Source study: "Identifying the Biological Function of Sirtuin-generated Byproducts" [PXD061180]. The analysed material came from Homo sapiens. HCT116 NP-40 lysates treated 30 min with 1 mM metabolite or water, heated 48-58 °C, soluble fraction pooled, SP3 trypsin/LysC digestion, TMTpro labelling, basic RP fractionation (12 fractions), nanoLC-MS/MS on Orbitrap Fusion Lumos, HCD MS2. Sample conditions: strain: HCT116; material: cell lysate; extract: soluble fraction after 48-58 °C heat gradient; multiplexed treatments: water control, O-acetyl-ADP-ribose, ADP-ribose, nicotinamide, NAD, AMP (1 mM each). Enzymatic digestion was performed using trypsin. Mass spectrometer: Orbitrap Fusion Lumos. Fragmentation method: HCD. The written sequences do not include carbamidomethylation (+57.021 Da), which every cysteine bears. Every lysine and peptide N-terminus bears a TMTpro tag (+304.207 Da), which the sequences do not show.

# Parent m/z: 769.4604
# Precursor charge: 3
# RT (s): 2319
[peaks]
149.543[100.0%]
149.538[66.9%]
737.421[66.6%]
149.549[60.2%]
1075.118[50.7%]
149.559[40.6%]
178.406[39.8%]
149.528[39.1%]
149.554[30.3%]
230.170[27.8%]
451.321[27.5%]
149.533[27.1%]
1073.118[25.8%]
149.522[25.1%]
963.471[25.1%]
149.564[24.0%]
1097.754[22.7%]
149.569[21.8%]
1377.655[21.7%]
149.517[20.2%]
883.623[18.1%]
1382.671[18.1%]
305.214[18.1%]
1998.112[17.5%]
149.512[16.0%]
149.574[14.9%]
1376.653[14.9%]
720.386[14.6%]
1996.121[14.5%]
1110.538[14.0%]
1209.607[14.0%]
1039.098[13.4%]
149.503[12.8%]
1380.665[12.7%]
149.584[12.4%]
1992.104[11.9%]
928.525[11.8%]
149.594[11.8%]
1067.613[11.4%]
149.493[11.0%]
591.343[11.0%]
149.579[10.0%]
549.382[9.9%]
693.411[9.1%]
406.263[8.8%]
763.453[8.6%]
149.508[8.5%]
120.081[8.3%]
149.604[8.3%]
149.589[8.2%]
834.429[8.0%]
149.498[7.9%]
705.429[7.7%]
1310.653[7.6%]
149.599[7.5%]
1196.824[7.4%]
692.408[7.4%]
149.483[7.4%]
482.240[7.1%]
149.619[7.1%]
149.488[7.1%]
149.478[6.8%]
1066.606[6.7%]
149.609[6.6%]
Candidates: {"TNAENEFVTIKK": "90%"}
Modifications: only the fixed ones
Formula: C85[13C]21H175N19[15N]6O30
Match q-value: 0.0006
Protein match: Keratin, type II cytoskeletal 1 (KRT1, P04264)
Position in protein: 278-289
Taxon: Homo sapiens
Fragment matches: 120.081 imm F, 305.214 tag ion, 406.263 b1, 451.321 y1, 549.382 y4^2, 591.343 b3, 720.386 b4, 763.453 parent-18^3, 834.429 b5, 883.623 y2, 928.525 b11^2, 963.471 b6, 1097.754 y4, 1110.538 b7, 1196.824 y5, 1209.607 b8, 1310.653 b9